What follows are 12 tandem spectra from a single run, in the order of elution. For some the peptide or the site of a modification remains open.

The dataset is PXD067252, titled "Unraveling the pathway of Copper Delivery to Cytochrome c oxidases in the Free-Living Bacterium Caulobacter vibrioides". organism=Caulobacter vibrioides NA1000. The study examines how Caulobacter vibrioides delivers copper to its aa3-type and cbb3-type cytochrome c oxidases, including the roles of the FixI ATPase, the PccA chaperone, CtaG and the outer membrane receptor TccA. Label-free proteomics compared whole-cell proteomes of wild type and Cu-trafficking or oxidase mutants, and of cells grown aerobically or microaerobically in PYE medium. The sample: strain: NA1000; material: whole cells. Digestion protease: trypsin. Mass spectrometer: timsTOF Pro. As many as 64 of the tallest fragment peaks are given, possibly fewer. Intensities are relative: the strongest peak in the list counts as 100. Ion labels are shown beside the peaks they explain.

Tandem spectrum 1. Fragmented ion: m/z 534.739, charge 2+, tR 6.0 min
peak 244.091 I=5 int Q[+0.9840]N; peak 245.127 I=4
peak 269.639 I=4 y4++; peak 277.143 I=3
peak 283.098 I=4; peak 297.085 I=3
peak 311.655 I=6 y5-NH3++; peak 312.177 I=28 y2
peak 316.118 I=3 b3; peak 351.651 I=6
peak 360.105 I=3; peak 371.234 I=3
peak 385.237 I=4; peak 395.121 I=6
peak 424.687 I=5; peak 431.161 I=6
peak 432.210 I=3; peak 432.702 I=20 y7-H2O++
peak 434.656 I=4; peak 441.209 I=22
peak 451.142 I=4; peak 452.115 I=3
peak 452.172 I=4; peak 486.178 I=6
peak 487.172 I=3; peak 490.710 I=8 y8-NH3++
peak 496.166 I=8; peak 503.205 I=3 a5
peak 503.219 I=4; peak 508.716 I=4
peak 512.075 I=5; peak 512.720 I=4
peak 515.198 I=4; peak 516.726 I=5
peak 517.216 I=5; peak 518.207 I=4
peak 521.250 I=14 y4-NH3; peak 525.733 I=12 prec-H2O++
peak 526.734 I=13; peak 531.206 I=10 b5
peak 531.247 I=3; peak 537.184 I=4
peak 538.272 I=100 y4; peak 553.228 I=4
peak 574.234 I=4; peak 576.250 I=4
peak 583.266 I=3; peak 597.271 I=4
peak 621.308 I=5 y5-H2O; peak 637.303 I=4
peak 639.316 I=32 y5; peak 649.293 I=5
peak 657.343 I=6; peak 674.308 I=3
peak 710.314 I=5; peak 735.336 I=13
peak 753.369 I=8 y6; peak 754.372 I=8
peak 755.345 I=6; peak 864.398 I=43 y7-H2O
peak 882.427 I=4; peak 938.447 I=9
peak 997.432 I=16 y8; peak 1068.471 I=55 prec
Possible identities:
1. ADQ[+0.9840]NTPEHR (0.40)
Observed mass: 1067.463 Da

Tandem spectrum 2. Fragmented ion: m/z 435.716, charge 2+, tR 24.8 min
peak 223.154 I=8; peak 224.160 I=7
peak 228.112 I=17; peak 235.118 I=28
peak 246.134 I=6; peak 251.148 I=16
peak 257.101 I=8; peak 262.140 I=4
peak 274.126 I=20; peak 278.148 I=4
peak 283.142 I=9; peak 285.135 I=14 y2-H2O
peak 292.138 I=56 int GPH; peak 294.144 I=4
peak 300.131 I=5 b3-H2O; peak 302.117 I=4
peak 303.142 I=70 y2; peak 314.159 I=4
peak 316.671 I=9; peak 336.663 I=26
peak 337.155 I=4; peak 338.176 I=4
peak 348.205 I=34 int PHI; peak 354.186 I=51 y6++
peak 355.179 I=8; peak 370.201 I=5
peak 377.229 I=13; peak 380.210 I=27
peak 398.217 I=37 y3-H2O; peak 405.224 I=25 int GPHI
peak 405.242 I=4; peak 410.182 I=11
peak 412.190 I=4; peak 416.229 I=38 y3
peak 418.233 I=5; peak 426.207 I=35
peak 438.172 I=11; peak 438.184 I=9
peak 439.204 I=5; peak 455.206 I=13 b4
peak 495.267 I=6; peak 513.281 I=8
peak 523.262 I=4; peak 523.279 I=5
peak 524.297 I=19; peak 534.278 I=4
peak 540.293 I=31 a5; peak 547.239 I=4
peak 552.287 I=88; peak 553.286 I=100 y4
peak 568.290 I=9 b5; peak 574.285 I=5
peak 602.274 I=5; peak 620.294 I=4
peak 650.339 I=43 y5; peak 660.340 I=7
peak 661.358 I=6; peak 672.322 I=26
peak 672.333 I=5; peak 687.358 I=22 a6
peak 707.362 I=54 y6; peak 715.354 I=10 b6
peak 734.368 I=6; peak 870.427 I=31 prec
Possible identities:
1. YGPHIFH (0.99)
Mods: none; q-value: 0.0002; Species: Caulobacter vibrioides; Observed mass: 869.417 Da

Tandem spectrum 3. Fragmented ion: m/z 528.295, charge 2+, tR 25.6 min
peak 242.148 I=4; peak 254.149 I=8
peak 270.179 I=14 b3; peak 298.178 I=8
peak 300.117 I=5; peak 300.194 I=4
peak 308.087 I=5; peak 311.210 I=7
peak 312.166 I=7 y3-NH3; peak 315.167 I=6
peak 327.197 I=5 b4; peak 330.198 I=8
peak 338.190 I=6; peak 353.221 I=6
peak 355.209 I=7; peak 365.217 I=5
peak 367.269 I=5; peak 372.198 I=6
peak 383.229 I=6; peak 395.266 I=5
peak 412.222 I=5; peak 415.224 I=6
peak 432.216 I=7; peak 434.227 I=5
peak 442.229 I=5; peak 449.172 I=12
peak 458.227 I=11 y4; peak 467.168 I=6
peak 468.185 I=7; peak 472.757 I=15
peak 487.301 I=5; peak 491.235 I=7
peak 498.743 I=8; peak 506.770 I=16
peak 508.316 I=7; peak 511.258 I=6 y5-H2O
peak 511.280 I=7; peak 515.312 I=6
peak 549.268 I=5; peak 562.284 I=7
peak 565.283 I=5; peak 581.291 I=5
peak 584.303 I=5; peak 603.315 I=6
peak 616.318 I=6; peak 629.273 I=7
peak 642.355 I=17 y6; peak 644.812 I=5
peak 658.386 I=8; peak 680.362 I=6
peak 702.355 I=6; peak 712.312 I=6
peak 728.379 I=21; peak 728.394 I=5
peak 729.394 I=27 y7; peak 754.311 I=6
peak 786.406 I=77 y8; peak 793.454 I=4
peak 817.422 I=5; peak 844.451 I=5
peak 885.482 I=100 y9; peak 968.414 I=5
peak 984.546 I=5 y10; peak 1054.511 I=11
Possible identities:
1. AVVGSIAEAT[-18.0106]R (0.75)
2. AVVGSIAE[-18.0106]ATR (0.15)
Localization is not certain.
Species: Caulobacter vibrioides; Observed mass: 1054.575 Da

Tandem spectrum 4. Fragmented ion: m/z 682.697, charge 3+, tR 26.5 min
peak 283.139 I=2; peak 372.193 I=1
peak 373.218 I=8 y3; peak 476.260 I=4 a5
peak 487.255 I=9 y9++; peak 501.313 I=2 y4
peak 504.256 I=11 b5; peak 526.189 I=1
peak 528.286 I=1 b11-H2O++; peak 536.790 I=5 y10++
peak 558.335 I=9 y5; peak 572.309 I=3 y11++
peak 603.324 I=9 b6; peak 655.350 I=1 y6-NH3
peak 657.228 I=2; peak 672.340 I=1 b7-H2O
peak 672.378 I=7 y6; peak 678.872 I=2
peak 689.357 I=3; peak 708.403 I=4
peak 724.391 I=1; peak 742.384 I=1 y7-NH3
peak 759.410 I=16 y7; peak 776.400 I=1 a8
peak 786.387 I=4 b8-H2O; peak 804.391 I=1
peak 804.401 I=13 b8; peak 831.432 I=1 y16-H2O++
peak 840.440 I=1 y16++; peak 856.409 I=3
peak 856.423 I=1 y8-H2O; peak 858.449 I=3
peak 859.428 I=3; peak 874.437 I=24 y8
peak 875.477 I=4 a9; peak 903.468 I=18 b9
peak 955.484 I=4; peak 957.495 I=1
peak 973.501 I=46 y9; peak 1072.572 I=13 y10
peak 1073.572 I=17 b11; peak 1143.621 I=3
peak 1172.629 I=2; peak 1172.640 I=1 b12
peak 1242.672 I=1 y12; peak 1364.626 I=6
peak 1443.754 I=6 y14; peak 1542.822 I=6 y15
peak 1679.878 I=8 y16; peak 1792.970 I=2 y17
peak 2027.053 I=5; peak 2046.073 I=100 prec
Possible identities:
1. [-18.0106]-EAALHVSNVAVVDSNGKPTR (0.70)
Observed mass: 2045.069 Da

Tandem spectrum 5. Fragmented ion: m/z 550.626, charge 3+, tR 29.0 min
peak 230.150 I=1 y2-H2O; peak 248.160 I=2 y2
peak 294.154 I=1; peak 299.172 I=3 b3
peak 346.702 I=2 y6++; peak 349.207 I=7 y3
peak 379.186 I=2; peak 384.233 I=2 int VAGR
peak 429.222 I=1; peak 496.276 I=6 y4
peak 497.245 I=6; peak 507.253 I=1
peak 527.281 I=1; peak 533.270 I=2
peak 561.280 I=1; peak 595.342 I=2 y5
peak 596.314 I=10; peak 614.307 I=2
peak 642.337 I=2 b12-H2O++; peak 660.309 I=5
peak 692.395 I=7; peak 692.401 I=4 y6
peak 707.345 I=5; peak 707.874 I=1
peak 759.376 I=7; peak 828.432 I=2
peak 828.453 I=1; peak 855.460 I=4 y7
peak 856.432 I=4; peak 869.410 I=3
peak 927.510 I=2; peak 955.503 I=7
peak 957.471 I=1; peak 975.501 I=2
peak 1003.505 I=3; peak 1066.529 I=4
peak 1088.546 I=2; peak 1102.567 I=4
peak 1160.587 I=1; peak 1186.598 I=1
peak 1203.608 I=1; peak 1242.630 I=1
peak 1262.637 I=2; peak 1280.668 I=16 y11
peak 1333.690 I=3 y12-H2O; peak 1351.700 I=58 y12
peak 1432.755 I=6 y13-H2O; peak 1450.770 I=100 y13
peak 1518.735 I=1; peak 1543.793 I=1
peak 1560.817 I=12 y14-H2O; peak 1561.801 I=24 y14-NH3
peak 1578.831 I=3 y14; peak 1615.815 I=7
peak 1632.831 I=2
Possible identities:
1. AQVAGRPDYPVFTTK (0.99)
Mods: none; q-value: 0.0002; Species: Caulobacter vibrioides; Observed mass: 1648.856 Da

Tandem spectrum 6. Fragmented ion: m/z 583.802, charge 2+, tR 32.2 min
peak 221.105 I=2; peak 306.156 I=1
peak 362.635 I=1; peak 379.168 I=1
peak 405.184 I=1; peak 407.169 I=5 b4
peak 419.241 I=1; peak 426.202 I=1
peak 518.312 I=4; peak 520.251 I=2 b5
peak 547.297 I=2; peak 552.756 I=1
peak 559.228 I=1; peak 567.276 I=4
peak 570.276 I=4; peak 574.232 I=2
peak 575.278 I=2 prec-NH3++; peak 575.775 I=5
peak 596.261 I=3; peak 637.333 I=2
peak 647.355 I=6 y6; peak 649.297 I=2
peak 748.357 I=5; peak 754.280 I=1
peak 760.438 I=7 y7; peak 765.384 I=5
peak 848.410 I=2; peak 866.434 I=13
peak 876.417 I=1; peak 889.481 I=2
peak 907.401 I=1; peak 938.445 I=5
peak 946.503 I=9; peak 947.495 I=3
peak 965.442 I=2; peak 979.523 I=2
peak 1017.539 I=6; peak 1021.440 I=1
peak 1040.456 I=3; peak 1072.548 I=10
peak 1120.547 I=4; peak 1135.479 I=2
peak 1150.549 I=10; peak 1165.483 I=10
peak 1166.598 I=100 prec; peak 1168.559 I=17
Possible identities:
1. DHGPLKGSWLG (0.35)
Observed mass: 1165.589 Da

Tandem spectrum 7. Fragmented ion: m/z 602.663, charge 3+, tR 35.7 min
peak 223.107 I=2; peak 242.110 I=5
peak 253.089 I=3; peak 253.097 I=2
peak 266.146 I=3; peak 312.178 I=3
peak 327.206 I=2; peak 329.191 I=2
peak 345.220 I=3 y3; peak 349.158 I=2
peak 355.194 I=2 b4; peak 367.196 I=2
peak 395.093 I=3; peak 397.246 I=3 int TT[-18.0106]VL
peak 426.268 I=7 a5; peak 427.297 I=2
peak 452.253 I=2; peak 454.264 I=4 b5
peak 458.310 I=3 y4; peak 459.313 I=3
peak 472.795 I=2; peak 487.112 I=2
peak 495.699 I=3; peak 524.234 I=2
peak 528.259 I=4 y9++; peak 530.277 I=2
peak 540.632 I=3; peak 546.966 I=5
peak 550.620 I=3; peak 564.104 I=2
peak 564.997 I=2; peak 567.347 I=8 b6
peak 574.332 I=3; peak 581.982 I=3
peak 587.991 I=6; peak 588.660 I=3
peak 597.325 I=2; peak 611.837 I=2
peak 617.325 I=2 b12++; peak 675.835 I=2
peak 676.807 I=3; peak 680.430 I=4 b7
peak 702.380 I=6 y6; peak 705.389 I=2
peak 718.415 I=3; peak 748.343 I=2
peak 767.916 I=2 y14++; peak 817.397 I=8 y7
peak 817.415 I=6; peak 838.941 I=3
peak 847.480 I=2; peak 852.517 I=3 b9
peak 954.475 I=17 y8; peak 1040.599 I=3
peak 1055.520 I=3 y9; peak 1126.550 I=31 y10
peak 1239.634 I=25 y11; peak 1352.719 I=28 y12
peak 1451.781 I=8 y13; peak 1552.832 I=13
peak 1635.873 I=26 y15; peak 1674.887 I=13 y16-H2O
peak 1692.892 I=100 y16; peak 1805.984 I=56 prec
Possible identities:
1. LGTT[-18.0106]VLIATHDEDLVAR (0.80)
2. LGT[-18.0106]TVLIATHDEDLVAR (0.10)
Localization is not certain.
Species: Caulobacter vibrioides; Observed mass: 1804.967 Da

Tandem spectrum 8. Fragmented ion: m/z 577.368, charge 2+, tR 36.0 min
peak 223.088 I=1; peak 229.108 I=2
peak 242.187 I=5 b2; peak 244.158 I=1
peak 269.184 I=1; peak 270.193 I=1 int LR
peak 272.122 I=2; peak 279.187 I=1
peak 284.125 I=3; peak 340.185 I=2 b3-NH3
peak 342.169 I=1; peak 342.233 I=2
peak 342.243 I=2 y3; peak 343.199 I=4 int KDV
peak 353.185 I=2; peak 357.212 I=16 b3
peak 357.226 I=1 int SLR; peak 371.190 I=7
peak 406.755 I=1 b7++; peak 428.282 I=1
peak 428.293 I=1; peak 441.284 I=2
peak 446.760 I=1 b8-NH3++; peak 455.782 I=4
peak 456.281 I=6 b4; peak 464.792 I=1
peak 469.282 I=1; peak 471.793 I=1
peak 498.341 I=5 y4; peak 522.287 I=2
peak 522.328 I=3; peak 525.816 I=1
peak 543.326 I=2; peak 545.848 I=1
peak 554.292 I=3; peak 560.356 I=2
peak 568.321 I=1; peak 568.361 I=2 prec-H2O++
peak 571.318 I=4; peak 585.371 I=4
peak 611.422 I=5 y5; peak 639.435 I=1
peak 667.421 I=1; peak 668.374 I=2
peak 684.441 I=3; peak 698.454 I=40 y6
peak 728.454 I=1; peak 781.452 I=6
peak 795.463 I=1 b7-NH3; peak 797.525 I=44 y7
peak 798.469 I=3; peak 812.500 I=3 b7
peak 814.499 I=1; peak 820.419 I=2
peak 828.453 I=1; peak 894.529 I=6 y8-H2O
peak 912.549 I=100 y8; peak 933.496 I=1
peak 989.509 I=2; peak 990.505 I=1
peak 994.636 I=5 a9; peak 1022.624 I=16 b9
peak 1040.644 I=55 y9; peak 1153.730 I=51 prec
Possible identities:
1. LKDVSLRPIL (0.99)
Mods: none; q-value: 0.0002; Species: Caulobacter vibrioides; Observed mass: 1152.721 Da

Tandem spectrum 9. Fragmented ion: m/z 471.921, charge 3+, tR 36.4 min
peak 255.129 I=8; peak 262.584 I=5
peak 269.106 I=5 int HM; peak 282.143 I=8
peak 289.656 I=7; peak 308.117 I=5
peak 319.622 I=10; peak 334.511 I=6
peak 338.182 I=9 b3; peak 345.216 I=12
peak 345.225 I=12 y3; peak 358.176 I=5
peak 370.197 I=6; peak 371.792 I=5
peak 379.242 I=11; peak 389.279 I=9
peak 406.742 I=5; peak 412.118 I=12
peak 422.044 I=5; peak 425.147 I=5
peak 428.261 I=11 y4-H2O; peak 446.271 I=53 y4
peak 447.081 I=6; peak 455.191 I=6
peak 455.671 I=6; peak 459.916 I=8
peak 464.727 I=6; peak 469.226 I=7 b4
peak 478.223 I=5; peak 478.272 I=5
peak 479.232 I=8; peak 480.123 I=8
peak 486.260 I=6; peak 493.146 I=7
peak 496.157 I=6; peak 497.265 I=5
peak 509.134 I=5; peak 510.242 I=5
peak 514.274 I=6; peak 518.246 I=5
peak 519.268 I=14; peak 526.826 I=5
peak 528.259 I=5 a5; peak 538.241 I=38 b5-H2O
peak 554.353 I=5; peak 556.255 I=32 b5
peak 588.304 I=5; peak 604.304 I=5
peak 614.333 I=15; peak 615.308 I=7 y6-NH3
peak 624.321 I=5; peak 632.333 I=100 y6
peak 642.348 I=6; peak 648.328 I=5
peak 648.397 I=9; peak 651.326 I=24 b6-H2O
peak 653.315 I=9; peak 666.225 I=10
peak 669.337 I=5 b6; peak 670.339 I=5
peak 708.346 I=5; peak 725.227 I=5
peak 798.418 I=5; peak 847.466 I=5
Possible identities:
1. SIHMSLLGETGLR (0.99)
Mods: none; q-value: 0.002; Species: Caulobacter vibrioides; Observed mass: 1412.741 Da

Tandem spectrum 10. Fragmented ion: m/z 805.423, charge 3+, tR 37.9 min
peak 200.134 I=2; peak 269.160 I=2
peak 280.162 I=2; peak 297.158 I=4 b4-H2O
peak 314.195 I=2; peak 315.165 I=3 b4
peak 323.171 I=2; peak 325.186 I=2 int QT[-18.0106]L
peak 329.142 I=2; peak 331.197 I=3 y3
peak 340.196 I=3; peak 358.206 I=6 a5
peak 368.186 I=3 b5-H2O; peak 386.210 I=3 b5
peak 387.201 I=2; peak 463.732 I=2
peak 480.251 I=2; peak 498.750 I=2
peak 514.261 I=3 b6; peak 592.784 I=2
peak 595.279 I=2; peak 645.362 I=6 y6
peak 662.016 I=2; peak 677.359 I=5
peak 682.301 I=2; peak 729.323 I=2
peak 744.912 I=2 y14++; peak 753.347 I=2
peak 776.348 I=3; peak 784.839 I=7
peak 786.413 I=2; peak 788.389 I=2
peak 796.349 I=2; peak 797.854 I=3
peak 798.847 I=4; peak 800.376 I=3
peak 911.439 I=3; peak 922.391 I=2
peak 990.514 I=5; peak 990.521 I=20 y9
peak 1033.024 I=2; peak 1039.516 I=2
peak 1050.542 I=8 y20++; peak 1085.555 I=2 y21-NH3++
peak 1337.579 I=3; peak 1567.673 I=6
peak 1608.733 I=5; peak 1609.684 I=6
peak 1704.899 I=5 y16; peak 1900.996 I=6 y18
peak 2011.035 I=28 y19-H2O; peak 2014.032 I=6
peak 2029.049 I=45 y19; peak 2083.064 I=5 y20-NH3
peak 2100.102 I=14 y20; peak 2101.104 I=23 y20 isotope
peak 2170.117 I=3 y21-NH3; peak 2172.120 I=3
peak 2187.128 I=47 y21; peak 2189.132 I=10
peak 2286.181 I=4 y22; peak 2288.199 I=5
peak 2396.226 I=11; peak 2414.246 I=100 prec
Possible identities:
1. AGVSAQT[-18.0106]LSEADALKPTFNSLSPK (0.30)
2. AGVSAQTLS[-18.0106]EADALKPTFNSLSPK (0.05)
Localization is not certain.
Observed mass: 2413.247 Da

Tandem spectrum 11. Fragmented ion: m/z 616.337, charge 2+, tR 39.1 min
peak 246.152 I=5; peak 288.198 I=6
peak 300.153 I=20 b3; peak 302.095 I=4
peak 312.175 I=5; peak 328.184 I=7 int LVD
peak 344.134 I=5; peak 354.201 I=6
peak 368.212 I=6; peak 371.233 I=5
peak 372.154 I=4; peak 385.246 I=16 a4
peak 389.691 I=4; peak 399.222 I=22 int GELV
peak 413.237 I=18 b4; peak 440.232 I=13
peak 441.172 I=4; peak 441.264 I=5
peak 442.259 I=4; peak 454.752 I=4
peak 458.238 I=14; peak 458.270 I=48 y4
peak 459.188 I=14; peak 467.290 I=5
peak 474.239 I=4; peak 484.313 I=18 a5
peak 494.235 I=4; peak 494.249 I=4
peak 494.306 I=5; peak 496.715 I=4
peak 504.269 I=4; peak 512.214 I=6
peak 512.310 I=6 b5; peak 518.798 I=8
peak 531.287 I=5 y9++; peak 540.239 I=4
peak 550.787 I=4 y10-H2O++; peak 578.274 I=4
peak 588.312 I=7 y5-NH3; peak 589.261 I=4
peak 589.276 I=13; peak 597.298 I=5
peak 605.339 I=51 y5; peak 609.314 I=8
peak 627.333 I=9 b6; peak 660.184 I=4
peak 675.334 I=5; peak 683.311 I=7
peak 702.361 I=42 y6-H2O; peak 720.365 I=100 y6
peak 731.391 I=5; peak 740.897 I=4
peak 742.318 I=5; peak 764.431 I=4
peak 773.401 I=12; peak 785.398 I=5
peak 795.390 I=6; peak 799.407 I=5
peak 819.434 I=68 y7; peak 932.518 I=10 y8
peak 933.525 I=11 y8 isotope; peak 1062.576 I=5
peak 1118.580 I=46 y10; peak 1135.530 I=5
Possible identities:
1. IGELVDFPSVR (0.99)
Mods: none; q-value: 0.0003; Species: Caulobacter vibrioides; Observed mass: 1230.659 Da

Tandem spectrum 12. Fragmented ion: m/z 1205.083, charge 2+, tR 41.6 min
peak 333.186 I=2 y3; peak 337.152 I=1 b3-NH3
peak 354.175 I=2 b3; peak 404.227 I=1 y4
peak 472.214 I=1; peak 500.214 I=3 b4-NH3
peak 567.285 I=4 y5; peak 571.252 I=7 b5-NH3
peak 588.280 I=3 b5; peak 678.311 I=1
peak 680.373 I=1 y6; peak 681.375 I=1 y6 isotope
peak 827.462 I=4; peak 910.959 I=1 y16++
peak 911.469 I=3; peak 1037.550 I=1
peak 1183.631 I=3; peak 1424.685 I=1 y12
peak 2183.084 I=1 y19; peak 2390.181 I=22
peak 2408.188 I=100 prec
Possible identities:
1. QPQYAPLSVEEQVC[+57.0215]VIYAGTR picked at isotope +1 (0.85)
Mods: carbamidomethylation on C14; Species: Caulobacter vibrioides; Observed mass: 2408.151 Da (M+1 peak)